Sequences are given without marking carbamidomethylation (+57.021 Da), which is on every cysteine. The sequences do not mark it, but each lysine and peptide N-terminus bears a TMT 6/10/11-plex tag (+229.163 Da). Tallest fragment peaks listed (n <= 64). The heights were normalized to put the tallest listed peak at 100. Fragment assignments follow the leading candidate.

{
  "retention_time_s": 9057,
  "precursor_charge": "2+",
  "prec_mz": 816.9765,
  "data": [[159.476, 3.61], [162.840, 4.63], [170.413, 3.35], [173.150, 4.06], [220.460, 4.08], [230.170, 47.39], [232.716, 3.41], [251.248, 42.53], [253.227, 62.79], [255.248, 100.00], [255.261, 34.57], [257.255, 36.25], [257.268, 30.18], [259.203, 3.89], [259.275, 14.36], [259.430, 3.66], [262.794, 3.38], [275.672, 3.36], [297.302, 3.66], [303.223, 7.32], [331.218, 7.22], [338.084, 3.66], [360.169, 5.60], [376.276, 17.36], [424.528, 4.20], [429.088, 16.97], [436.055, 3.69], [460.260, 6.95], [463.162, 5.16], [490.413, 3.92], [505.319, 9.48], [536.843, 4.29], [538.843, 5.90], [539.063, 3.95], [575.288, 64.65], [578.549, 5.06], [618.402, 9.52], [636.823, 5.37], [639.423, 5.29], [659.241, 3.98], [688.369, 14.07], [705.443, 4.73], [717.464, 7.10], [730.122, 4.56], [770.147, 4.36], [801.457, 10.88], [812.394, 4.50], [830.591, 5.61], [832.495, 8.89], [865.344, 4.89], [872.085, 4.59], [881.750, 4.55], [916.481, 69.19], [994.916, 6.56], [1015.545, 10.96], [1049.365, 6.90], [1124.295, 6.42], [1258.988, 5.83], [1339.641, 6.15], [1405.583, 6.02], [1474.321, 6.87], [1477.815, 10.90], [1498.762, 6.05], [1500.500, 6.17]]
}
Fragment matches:
230.170 tag ion
303.223 a1
331.218 b1
376.276 y1
460.260 b2
505.319 y2
575.288 b3
618.402 y3
688.369 b4
717.464 y4
801.457 b5
832.495 y5
916.481 b6
1015.545 b7
Leading candidate: TEDILDVIEK (99%)
Modifications: only the fixed ones | Theoretical neutral mass: 1631.9387 Da | Mass error: -0.2 ppm | Cleavages seen: 9 of 9 | From protein: Kynureninase (KYNU, A0A3Q2EKS6) | Protein positions: 201-210 | Protein's organism: Cyprinodon variegatus | Measured neutral mass: 1631.938 Da | Residues whose order the peaks leave open: none

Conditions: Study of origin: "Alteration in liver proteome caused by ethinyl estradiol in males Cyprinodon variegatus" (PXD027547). In terms of species, the sample is from Cyprinodon variegatus. Conditions of this sample: run type: fraction series; material: liver; sex: male; TMT mix: 5 ethinyl estradiol 100 ng/L pools and 5 solvent control (DMSO) pools; time: 7 days exposure. The peptides come from proteins digested with trypsin. Spectra from LTQ Orbitrap Elite.